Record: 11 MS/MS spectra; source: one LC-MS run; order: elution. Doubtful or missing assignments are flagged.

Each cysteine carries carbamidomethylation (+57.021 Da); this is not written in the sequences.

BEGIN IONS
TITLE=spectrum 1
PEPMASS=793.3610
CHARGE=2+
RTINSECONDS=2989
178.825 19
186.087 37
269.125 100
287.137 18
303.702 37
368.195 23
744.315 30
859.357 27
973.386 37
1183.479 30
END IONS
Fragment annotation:
m/z 186.087: b2
m/z 269.125: b3-H2O
m/z 287.137: b3
m/z 368.195: b4-H2O
m/z 744.315: y6
m/z 859.357: y7
m/z 973.386: y8
m/z 1183.479: y10-NH3
Proposed peptide: NATVQVNN[Deamidated]GFDDYK (0.75) / something else (0.25)

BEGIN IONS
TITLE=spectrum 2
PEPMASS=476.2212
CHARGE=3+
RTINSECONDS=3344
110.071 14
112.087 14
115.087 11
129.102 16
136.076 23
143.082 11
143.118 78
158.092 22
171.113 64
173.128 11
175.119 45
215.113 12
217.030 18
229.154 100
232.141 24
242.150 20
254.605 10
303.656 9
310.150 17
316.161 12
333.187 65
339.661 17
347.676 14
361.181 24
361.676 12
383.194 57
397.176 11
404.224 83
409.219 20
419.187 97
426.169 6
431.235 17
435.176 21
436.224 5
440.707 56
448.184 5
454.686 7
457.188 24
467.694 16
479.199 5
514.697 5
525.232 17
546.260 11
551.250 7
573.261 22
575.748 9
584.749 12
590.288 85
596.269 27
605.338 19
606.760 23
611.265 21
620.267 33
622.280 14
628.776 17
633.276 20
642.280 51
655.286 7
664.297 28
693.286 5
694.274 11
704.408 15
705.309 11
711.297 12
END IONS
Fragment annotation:
m/z 112.087: immonium R-NH3
m/z 115.087: internal-AA-CO
m/z 143.082: internal-AA
m/z 143.118: a2
m/z 158.092: y1-NH3
m/z 171.113: b2
m/z 175.119: y1
m/z 215.113: y2-NH3
m/z 232.141: y2
m/z 242.150: b3
m/z 316.161: y3-NH3
m/z 333.187: y3
m/z 404.224: y4
m/z 573.261: y6-NH3
m/z 584.749: y11-NH3^2
m/z 590.288: y6
m/z 620.267: y12-NH3^2
m/z 628.776: y12^2
m/z 655.286: y13-H2O^2
m/z 664.297: y13^2
m/z 705.309: y7
Proposed peptide: VAALDLTDDAATGR, carrying a calcium ion in place of two protons (+37.947 Da) at an undetermined site (0.90)

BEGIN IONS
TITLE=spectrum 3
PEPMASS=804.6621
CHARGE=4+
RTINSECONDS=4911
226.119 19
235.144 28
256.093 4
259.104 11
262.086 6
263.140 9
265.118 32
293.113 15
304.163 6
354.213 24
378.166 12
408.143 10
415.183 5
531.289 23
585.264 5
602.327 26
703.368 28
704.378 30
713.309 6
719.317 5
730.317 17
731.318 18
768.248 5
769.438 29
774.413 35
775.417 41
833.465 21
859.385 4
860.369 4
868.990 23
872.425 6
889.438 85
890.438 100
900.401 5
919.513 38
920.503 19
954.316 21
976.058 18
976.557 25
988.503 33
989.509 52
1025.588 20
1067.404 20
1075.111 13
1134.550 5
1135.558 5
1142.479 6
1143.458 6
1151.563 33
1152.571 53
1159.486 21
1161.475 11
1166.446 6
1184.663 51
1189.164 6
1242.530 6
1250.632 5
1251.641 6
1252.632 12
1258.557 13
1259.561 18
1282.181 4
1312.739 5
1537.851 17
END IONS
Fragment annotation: no ion series assigned
Proposed peptide: unassigned

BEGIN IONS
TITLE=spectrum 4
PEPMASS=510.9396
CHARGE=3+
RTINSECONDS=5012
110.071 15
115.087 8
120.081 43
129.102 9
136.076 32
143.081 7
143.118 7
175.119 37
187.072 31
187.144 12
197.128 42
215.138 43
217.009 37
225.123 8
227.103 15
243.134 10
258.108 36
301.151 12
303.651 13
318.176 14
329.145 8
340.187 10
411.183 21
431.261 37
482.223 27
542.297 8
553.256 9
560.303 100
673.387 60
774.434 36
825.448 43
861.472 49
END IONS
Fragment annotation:
m/z 115.087: internal-AA-CO
m/z 143.081: internal-AA
m/z 175.119: y1
m/z 187.072: internal-AD
m/z 215.138: a2
m/z 225.123: b2-H2O
m/z 243.134: b2
m/z 258.108: internal-ADA
m/z 301.151: y2-NH3
m/z 318.176: y2
m/z 329.145: internal-ADAA
m/z 411.183: b4-H2O
m/z 431.261: y3
m/z 482.223: b5-H2O
m/z 542.297: y4-H2O
m/z 553.256: b6-H2O
m/z 560.303: y4
m/z 673.387: y5
m/z 774.434: y6
m/z 861.472: y7
Proposed peptide: ELADAAVSTIEIE[Methyl]R (0.90)
Modified residues: methylation on E13
Matched intensity: 67%
Residues whose order the peaks leave open: E1-L2, A3-V7

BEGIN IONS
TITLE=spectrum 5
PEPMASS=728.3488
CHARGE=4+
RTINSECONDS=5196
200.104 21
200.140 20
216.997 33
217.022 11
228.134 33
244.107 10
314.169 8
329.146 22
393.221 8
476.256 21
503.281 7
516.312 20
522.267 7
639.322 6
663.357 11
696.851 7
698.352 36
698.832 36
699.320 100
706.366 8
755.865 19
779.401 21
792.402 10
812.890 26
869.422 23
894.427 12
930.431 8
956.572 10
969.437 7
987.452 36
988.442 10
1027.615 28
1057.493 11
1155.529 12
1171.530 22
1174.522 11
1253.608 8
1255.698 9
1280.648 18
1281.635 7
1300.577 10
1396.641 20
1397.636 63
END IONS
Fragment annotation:
m/z 200.140: internal-LN-CO
m/z 228.134: internal-LN
m/z 244.107: internal-GW
m/z 393.221: y3
m/z 522.267: y4
m/z 698.352: b8
m/z 699.320: y11^2
m/z 755.865: y12^2
m/z 779.401: y6
m/z 812.890: y13^2
m/z 869.422: y14^2
m/z 894.427: y7
m/z 930.431: b10
m/z 969.437: b11-H2O
m/z 987.452: b11
m/z 1057.493: y8
m/z 1155.529: b12-H2O
m/z 1171.530: y9
m/z 1300.577: y10
m/z 1397.636: y11
Proposed peptide: KGTGPGAEMTGWLNLPQ[Deamidated]NYDKEEFAR (0.75) / KGTGPGAEMTGWLNLPQN[Deamidated]YDKEEFAR (0.20)
The site of the modification is ambiguous.

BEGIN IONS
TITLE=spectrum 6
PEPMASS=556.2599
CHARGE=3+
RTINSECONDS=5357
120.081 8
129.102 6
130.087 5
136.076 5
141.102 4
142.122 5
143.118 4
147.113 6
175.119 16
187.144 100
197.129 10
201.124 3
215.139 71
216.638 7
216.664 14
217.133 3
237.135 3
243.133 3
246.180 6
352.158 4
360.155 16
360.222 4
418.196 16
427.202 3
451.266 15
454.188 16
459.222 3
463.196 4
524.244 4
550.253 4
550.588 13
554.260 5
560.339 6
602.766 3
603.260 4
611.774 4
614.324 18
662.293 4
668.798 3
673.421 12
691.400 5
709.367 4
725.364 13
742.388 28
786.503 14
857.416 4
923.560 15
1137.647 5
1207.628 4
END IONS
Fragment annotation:
m/z 136.076: immonium Y
m/z 175.119: y1
m/z 215.139: a2
m/z 243.133: b2
m/z 451.266: y3
m/z 550.253: p-H2O^3
m/z 550.588: p-NH3^3
m/z 554.260: y8^2
m/z 602.766: y9-H2O^2
m/z 603.260: y9-NH3^2
m/z 611.774: y9^2
m/z 614.324: y4
m/z 662.293: y10^2
m/z 725.364: y5-NH3
m/z 742.388: y5
Proposed peptide: ELTTDLVDQYYIR and a calcium ion in place of two protons (+37.947 Da), position not fixed by the fragments (0.90)

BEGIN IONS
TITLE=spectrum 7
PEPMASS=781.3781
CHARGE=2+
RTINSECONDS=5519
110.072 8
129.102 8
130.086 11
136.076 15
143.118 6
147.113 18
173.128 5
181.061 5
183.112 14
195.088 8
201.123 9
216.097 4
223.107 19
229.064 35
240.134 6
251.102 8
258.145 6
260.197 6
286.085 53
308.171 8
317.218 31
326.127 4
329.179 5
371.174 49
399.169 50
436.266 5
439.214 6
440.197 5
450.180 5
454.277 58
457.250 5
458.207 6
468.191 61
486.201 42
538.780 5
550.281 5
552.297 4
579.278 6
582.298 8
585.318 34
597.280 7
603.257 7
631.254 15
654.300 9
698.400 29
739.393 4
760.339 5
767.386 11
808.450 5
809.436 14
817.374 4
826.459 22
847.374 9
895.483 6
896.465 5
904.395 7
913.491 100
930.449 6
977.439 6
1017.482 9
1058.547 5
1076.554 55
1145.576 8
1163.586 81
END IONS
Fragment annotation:
m/z 110.072: immonium H
m/z 129.102: y1-H2O
m/z 130.086: y1-NH3
m/z 136.076: immonium Y
m/z 147.113: y1
m/z 173.128: internal-LS-CO
m/z 183.112: internal-LS-H2O
m/z 195.088: internal-HG
m/z 201.123: internal-LS
m/z 216.097: internal-SQ
m/z 223.107: internal-SY-CO
m/z 229.064: b2
m/z 240.134: internal-GLS-H2O
m/z 251.102: internal-SY
m/z 258.145: internal-GLS
m/z 260.197: y2
m/z 286.085: b3
m/z 308.171: internal-HGL
m/z 317.218: y3
m/z 326.127: internal-MHG
m/z 329.179: internal-SQL
m/z 371.174: a4
m/z 399.169: b4
m/z 436.266: y4-H2O
m/z 439.214: internal-LMHG
m/z 454.277: y4
m/z 457.250: y8^2
m/z 458.207: a5
m/z 468.191: b5-H2O
m/z 486.201: b5
m/z 538.780: y9^2
m/z 582.298: y10^2
m/z 585.318: y5
m/z 631.254: b6-H2O
m/z 698.400: y6
m/z 809.436: y7-NH3
m/z 826.459: y7
m/z 895.483: y8-H2O
m/z 896.465: y8-NH3
m/z 913.491: y8
m/z 977.439: b9
m/z 1058.547: y9-H2O
m/z 1076.554: y9
m/z 1145.576: y10-H2O
m/z 1163.586: y10
Proposed peptide: MN[Ammonia-loss]GLSYSQLMHGLK (0.70) / something else (0.30)

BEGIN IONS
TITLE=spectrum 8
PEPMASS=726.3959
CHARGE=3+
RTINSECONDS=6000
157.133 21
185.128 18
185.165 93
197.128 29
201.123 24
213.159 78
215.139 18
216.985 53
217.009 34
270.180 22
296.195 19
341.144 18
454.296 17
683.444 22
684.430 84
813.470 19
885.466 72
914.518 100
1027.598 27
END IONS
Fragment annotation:
m/z 185.165: a2
m/z 197.128: internal-PV
m/z 213.159: b2
m/z 215.139: internal-LT
m/z 296.195: internal-PVV
m/z 341.144: internal-PNE
m/z 684.430: y6
m/z 813.470: y7
m/z 914.518: y8
m/z 1027.598: y9
Proposed peptide: IVYTPNEYAVLTEPVVLQ[Deamidated]K (0.85) / something else (0.15)
Modified residues: deamidation on Q18
Matched intensity: 63%
Residues whose order the peaks leave open: I1-V2, Y3-V10, P14-K19

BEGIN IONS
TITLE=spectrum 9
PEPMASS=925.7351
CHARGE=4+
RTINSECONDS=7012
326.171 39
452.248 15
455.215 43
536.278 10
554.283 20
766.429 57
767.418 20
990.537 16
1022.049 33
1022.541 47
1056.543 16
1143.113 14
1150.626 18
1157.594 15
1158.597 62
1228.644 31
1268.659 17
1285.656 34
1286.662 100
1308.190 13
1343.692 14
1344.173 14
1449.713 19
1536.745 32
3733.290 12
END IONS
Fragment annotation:
m/z 326.171: internal-PEV
m/z 455.215: internal-PEVE
m/z 554.283: internal-PEVEV
m/z 766.429: y6
m/z 990.537: y18-CH4SO^2
m/z 1022.541: y18^2
m/z 1143.113: y21^2
m/z 1308.190: y25^2
m/z 1343.692: y26^2
Proposed peptide: EAFPEVEVIAGTATAGIPHGAIIADKM[Oxidation]N[Deamidated]LPFAYIR (0.40) / something else (0.60)

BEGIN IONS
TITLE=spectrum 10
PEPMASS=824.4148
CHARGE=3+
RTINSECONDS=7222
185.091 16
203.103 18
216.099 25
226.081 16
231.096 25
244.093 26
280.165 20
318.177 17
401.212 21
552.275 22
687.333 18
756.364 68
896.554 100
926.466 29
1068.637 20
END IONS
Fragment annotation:
m/z 185.091: internal-PS
m/z 203.103: internal-TT
m/z 216.099: a2
m/z 226.081: b2-H2O
m/z 231.096: internal-ET
m/z 244.093: b2
m/z 318.177: y3
m/z 552.275: y5
m/z 687.333: internal-PSPYLE
m/z 756.364: y7
m/z 926.466: y9
Proposed peptide: NEPSPYLETTLLNAGLGFYANGK with an M+2 precursor (0.55) / something else (0.45)

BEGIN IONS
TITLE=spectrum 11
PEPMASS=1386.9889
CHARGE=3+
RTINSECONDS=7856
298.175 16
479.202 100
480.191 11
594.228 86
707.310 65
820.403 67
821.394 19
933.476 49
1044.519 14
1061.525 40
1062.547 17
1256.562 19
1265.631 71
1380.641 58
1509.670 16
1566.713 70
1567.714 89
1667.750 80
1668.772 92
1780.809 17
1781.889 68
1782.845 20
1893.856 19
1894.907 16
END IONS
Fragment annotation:
m/z 298.175: b3-H2O
m/z 479.202: y4
m/z 594.228: y5
m/z 707.310: y6
m/z 820.403: y7
m/z 933.476: y8
m/z 1044.519: y9-NH3
m/z 1061.525: y9
m/z 1265.631: y11
m/z 1380.641: y12
m/z 1509.670: y13
m/z 1566.713: y14
m/z 1567.714: y14 13C
m/z 1667.750: y15
m/z 1780.809: y16
m/z 1782.845: b32^2
Proposed peptide: LTTLGCWGAYPYKDEGTTSYLLTGEDGFQLLIDCGSR with an M+1 precursor (0.90)
Modified residues: only the fixed ones
Matched intensity: 77%
Residues whose order the peaks leave open: L1-L21, G27-F28, C34-R37

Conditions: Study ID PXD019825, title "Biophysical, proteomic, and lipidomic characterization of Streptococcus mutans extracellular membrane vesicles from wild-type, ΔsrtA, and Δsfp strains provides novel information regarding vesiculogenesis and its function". Sample origin: Streptococcus mutans serotype C. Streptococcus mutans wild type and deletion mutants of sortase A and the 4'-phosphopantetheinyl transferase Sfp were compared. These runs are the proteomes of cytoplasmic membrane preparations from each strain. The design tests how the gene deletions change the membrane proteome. Sample details: material: cytoplasmic membrane; medium: Terleckyj defined medium; genotype: sfp deletion. The digest was prepared with trypsin. Acquisition instrument: Q Exactive HF.